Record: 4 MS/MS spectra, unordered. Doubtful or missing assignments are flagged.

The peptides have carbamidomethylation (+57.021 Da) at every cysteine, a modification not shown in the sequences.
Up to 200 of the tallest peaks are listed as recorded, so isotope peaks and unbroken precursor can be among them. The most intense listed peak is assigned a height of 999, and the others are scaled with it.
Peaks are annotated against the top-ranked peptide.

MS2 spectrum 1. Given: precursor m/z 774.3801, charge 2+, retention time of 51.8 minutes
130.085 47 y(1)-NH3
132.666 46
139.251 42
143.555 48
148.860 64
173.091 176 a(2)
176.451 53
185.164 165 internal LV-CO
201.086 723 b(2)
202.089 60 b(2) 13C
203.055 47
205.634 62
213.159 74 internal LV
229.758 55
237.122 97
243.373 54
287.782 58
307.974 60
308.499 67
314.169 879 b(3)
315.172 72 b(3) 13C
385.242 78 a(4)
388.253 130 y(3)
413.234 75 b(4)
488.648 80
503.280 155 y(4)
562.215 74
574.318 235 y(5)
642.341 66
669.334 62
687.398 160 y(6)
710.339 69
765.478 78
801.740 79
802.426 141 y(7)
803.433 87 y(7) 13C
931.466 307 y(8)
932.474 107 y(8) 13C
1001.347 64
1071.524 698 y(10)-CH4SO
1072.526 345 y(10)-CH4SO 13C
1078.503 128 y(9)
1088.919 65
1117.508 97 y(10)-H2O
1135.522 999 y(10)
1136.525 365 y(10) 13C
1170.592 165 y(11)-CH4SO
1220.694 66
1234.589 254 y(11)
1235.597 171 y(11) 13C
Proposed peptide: AELVGM(ox)EDLADQIK
ID confidence: 99%
Mass error: -6.0 ppm
Explained intensity: 83%
Cleavage: one end was not made by the enzyme

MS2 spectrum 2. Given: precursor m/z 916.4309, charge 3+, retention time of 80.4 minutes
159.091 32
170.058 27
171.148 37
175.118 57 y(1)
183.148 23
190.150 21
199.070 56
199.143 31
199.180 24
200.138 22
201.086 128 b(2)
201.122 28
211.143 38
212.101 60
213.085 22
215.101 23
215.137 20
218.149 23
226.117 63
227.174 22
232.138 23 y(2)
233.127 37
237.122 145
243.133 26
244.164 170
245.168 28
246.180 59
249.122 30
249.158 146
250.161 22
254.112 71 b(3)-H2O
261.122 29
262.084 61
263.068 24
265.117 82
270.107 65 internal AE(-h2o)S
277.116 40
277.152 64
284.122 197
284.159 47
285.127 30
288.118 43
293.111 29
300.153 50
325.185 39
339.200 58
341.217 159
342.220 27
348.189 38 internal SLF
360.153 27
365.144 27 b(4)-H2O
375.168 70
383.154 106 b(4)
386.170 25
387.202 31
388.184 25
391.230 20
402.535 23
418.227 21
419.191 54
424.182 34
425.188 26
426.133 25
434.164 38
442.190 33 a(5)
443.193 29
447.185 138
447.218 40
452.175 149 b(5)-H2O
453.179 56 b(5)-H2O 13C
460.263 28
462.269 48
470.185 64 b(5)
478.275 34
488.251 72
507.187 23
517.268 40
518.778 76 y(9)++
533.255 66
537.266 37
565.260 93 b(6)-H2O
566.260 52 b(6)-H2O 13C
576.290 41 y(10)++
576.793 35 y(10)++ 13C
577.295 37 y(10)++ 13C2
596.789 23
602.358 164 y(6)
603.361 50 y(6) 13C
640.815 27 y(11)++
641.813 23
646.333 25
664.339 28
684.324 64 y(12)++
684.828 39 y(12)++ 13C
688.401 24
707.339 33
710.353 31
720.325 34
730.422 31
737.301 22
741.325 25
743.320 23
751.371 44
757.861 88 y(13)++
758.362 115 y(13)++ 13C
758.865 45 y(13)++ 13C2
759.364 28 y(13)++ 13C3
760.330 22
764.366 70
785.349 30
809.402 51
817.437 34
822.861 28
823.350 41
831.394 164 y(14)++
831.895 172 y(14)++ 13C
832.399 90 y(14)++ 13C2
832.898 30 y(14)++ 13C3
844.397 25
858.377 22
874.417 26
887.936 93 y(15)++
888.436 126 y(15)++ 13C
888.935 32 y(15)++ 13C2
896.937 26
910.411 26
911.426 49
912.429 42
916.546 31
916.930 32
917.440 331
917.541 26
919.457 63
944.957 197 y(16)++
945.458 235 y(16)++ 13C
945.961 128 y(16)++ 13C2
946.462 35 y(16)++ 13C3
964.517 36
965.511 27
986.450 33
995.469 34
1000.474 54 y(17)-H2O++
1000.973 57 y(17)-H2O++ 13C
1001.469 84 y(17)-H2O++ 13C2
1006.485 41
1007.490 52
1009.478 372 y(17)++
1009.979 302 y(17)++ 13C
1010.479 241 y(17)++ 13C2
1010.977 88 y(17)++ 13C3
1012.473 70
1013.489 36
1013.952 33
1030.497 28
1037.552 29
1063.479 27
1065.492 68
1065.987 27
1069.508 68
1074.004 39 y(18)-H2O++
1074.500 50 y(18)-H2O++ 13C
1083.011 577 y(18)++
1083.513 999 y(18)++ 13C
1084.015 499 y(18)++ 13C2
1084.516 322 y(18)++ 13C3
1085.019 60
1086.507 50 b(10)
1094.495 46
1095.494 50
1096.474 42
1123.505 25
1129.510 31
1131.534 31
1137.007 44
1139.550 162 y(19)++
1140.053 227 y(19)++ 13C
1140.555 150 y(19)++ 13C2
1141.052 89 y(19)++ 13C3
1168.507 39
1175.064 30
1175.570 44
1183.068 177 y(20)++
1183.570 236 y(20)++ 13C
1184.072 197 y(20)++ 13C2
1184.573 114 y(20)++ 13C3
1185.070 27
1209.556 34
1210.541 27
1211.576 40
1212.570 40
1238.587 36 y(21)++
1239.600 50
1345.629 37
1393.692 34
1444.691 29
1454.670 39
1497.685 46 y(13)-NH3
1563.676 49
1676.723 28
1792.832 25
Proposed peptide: EAAE(-h2o)SLFENLFFSEDRYDLSAVGR
ID confidence: 85%
Mass error: -6.0 ppm
Explained intensity: 58%

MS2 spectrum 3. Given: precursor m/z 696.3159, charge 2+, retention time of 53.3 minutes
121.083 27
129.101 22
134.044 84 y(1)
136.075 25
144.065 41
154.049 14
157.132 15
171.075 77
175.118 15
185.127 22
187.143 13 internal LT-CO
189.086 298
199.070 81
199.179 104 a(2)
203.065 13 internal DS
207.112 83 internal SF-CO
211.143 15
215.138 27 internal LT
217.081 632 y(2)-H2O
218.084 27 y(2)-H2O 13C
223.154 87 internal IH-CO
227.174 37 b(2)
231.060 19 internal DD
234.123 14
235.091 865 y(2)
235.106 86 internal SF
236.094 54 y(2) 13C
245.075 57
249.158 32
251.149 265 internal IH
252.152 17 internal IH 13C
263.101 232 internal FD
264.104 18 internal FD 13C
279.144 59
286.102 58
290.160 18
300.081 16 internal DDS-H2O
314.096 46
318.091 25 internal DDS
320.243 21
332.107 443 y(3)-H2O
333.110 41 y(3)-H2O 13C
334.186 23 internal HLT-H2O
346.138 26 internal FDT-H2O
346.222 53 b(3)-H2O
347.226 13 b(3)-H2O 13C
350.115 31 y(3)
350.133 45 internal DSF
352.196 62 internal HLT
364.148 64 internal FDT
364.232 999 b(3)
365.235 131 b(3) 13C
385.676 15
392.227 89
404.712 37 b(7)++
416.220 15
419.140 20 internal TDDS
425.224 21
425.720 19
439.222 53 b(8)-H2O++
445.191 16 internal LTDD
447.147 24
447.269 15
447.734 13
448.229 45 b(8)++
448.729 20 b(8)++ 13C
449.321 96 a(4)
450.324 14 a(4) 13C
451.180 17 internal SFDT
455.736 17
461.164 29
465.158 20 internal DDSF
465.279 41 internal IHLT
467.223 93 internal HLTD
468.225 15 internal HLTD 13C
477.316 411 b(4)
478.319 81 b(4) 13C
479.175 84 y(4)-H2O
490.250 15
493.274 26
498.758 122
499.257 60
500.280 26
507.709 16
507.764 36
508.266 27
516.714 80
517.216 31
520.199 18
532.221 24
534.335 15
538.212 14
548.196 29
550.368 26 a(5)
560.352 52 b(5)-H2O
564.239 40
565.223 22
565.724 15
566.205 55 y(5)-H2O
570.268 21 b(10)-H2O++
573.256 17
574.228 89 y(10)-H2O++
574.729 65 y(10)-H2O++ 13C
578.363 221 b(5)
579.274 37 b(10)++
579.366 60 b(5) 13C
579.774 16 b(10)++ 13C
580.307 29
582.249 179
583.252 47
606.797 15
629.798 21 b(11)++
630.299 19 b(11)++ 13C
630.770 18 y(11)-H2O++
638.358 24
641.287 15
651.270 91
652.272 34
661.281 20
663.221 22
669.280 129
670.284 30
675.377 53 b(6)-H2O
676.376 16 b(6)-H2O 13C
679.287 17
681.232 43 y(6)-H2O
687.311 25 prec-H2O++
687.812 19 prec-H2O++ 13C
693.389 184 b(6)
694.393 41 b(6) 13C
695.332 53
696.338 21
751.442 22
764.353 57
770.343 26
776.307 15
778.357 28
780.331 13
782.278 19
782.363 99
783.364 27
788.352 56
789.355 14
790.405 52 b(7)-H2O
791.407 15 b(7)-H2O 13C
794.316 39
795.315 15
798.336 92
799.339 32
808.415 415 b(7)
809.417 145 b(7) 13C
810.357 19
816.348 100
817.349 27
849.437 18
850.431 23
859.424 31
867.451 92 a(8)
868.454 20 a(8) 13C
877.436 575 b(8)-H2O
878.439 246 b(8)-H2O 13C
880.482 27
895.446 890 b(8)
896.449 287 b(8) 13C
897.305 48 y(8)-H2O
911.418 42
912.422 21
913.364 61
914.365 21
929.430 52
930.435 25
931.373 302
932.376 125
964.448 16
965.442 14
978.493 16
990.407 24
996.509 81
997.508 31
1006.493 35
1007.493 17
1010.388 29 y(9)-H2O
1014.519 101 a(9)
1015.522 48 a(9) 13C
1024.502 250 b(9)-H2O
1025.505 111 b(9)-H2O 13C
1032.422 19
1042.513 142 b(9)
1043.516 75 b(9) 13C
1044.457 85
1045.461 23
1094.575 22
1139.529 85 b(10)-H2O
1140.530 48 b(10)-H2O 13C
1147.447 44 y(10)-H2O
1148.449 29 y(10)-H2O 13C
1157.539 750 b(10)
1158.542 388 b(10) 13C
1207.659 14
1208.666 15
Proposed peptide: IIHLTDDSFDTD
ID confidence: 99%
Mass error: -5.7 ppm
Explained intensity: 72%
Cleavage: one end was not made by the enzyme

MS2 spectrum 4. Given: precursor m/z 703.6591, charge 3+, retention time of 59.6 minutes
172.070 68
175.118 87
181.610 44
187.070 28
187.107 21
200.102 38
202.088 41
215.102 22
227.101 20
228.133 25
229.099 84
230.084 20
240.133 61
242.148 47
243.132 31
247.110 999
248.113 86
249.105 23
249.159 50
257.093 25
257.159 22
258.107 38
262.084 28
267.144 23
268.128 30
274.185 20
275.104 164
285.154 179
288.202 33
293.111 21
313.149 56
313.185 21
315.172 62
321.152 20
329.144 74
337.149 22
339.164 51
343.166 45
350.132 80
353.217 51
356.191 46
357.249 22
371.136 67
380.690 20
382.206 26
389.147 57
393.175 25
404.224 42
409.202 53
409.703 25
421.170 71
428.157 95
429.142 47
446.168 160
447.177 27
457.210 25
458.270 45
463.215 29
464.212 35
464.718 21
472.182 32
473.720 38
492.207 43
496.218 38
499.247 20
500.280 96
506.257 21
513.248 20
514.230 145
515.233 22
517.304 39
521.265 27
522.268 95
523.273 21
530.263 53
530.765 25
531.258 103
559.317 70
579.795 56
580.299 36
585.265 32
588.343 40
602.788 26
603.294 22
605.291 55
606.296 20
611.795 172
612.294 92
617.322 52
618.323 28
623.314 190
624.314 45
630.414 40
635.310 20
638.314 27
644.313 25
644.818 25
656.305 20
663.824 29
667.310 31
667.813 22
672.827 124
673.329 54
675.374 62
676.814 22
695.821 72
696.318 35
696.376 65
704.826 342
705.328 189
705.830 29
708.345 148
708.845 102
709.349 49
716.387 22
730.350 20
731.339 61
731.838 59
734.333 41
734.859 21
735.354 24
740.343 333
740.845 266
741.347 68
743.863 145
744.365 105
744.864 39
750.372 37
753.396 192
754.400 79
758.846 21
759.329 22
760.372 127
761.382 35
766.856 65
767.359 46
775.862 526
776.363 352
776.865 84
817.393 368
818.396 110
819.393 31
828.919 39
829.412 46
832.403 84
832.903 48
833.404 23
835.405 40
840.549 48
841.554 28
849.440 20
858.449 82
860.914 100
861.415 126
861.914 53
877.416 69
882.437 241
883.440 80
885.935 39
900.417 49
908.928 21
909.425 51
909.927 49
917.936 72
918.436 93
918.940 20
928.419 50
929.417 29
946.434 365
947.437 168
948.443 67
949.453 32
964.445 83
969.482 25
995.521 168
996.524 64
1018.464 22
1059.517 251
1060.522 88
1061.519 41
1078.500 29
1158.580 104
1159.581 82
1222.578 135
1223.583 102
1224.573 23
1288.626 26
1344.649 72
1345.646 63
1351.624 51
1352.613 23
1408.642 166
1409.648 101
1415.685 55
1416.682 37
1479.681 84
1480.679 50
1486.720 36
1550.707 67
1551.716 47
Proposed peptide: no peptide assigned

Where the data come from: Protein digestion was performed with trypsin. MS2 spectra: HCD, acquired on Orbitrap Fusion Lumos.